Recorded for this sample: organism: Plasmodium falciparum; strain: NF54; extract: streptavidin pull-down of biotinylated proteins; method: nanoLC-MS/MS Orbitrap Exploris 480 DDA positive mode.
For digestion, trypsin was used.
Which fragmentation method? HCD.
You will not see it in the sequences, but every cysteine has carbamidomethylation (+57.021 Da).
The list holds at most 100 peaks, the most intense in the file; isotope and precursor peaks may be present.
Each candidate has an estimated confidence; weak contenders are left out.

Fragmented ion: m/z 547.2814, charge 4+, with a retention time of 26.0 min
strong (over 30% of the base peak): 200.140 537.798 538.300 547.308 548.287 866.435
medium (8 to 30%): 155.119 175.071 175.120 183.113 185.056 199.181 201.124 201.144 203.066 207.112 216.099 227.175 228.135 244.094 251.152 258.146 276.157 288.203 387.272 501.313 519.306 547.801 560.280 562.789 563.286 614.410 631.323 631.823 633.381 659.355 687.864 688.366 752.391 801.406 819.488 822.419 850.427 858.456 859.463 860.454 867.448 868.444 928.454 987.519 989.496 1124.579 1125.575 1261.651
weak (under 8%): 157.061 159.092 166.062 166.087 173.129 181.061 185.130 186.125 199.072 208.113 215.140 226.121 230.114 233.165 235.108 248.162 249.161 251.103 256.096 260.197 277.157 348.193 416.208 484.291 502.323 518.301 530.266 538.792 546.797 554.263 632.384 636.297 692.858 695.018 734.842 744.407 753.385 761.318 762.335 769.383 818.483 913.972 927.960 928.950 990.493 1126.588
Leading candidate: NINENNIIHHEEDINVIR
Confidence: confident
Competing matches: none
Mods: none
Formula: C92H148N30O32
Calculated mass: 2185.0876 Da
Mass error: +4.1 ppm
Bonds covered: 12 of 17
Residues the ladder does not order: N1-I2, N3-N6, E12-D13
Fragment assignments: y1 (175.120); a2 (200.140); a2 iso1 (201.144); b2 (228.135); y2 (288.203); y3 (387.272); y4-NH3 (484.291); y4 (501.313); y9^2 (562.789); y9^2 iso1 (563.286); y5 (614.410); y10^2 (631.323); y10^2 iso1 (631.823); y11^2 (687.864); y11^2 iso1 (688.366); y12^2 (744.407); y7 (858.456); y7 iso1 (859.463); y15-H2O^2 (913.972); y8 (987.519); y9 (1124.579); y9 iso1 (1125.575); y9 iso2 (1126.588); y10 (1261.651)